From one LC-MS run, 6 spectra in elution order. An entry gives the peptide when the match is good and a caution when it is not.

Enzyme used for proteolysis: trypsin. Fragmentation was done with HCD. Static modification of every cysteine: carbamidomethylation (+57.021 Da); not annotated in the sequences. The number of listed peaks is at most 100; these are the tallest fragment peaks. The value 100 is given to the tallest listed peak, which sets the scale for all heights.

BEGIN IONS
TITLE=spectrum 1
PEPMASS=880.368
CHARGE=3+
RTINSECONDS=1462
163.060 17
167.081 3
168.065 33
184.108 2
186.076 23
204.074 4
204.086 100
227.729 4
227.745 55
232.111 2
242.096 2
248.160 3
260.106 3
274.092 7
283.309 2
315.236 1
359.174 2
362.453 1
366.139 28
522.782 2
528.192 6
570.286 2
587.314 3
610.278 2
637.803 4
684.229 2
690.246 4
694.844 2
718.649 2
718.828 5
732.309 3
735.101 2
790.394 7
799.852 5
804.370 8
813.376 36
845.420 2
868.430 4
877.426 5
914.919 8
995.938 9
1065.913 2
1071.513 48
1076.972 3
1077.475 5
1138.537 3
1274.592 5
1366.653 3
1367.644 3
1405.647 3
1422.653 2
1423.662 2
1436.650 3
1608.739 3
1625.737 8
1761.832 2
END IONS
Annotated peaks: y2 +TK at 248.16, y5 +PNQ at 587.31, b2 +QM at 260.11, b3 +V at 359.17, y5-NH3 at 570.29, b2-H2O at 242.10, b6-NH3 at 732.31, a2 at 232.11, oxonium HexNAc-2H2O at 168.07, oxonium HexNAc-H2O at 186.08, oxonium HexNAc at 204.09, oxonium HexHexNAc at 366.14, oxonium Hex2HexNAc at 528.19, Y2(3+) at 610.28, Y1(2+) at 813.38, Y2(2+) at 914.92, Y3(2+) at 995.94, Y4(2+) at 1076.97, Y0 at 1422.65, Y1 at 1625.74, Y4(2+) M+1 at 1077.48, Y0 M+1 at 1423.66
Best candidate: QMVENFSPNQTK + an N-glycan of composition HexNAc2Hex5 (+1216.423 Da) (site open)
Reliability: fairly high
Neutral mass: 2638.082 Da

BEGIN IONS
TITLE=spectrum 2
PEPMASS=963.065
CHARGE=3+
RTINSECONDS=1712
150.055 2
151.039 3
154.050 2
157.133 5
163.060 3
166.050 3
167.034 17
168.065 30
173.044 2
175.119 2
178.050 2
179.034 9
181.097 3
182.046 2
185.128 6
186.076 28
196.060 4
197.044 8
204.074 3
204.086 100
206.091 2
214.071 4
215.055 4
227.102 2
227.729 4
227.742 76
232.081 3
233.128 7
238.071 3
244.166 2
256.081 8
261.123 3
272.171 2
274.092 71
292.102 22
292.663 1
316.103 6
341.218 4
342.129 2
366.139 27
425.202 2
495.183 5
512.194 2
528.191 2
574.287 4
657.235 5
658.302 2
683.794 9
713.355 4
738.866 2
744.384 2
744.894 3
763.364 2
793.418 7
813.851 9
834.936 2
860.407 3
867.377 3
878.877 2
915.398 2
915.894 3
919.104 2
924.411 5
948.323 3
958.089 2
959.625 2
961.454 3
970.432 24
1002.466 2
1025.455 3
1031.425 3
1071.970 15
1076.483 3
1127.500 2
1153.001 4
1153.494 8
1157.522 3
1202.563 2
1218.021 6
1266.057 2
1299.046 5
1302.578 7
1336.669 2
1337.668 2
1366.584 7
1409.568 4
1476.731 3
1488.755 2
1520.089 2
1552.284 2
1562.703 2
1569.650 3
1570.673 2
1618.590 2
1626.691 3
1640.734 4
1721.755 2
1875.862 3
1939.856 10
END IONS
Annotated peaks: none made
Best candidate: unassigned
Neutral mass: 2886.173 Da

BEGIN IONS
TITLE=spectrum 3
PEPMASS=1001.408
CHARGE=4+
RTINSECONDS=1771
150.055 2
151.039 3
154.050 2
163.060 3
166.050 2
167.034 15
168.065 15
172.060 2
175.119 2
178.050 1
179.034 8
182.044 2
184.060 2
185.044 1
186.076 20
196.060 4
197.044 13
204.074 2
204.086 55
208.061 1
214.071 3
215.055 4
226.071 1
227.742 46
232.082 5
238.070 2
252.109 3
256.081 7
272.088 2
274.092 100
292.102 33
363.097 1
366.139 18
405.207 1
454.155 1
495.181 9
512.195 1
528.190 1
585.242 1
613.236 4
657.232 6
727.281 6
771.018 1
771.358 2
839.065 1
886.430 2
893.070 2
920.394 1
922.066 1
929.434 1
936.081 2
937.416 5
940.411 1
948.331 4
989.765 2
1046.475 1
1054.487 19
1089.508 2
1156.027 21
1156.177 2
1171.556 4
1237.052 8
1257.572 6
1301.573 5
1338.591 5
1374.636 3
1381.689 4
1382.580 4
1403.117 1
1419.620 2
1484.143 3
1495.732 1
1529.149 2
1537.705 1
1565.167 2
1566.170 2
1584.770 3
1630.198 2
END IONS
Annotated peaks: none made
Best candidate: none found
Neutral mass: 4001.603 Da

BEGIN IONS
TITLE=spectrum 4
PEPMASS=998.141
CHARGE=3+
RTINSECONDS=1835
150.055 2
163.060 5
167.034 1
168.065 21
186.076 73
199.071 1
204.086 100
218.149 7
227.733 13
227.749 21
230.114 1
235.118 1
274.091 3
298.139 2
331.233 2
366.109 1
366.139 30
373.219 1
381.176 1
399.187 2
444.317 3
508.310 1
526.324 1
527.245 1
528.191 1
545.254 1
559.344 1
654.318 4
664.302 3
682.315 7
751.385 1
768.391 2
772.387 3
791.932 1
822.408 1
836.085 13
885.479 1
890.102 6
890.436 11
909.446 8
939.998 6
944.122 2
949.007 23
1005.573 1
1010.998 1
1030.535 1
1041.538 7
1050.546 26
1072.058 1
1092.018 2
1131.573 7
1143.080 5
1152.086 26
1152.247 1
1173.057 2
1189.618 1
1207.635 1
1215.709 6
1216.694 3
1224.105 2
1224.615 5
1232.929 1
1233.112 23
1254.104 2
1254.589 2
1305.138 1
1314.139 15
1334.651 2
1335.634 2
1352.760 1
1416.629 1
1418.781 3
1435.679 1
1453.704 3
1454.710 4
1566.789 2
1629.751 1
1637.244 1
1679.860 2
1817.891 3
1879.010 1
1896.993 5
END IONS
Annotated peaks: y2 +AK at 218.15, y3 +I at 331.23, y4 +I at 444.32, y5 +D at 559.34, y9 at 1005.57, y11 +PL at 1215.71, y12 +H at 1352.76, b5 at 545.25, b6 +H at 682.32, b11 at 1207.64, b13 +MD at 1453.70, b14 +I at 1566.79, b15 +I at 1679.86, b2-H2O at 199.07, b3-H2O at 298.14, b4-H2O at 399.19, b5-H2O at 527.25, b6-H2O at 664.30, b7-H2O(2+) at 381.18, b11-H2O at 1189.62, b13-H2O at 1435.68, a6 at 654.32, oxonium HexNAc-2H2O at 168.07, oxonium HexNAc-H2O at 186.08, oxonium HexNAc at 204.09, oxonium HexHexNAc at 366.14, oxonium Hex2HexNAc at 528.19, Y0(2+) at 949.01, Y1(2+) at 1050.55, Y0 at 1896.99, internal TQ at 230.11, internal HP at 235.12, internal PLTTL at 526.32, b13 M+1 at 1454.71
Best candidate: ESVTQHPLTTLMDIIAK and O-linked sugar of composition HexNAc3Hex3 (+1095.397 Da), position not fixed by the fragments
Reliability: fairly high
Neutral mass: 2991.401 Da

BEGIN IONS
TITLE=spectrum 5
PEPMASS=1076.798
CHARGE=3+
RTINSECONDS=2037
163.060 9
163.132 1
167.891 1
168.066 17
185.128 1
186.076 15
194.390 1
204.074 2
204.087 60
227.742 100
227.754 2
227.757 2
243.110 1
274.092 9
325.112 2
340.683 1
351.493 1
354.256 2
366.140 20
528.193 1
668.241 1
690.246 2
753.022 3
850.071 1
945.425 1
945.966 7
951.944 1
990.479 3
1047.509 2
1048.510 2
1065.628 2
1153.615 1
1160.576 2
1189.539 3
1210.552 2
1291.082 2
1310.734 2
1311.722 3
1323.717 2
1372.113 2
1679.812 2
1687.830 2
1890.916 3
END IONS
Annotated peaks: y8 at 990.48, y10 +AV at 1160.58, b2 +AI at 185.13, oxonium HexNAc-2H2O at 168.07, oxonium HexNAc-H2O at 186.08, oxonium HexNAc at 204.09, oxonium HexHexNAc at 366.14, oxonium Hex2HexNAc at 528.19, Y1(2+) at 945.97, Y2(2+) at 1047.51, Y0 at 1687.83, Y1 at 1890.92, internal NQ at 243.11
Best candidate: AIN[+1540.5285]QTAVECIWTGPK
Reliability: fairly high
Modifications: an N-glycan of composition HexNAc2Hex7 on N3
Explained intensity: 45%
Neutral mass: 3227.372 Da
Order not fixed by the main ion series: A1-I2, N3-T5, A6-V7, E8-K15

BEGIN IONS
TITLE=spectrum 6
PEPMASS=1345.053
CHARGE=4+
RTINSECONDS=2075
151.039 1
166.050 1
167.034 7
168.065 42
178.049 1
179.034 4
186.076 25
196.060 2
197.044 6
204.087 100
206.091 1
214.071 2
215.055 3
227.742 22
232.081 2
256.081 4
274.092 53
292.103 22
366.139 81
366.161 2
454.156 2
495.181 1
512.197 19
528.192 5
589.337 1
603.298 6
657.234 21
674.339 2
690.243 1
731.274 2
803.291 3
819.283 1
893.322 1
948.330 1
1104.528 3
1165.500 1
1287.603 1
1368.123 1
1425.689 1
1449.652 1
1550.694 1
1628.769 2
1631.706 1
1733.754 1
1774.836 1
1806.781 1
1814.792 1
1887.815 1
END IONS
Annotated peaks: y5 at 603.30, y6 +A at 674.34, y10 at 1165.50, b15 at 1628.77, oxonium HexNAc-2H2O at 168.07, oxonium HexNAc-H2O at 186.08, oxonium HexNAc at 204.09, oxonium NeuAc-H2O at 274.09, oxonium NeuAc at 292.10, oxonium HexHexNAc at 366.14, oxonium HexHexNAcFuc at 512.20, oxonium Hex2HexNAc at 528.19, oxonium HexHexNAcNeuAc at 657.23, Y1(2+) at 1104.53, Y4(2+) at 1368.12
Best candidate: AVISLLN[+3372.1902]ETM[+15.9949]NEAPEETK
Reliability: fairly high
Modifications: an N-glycan of composition HexNAc6Hex7Fuc1NeuAc3 on N7 and oxidation on M10
Explained intensity: 82%
Neutral mass: 5376.183 Da
Order not fixed by the main ion series: A1-E8, T9-E12, P14-E15, E16-K18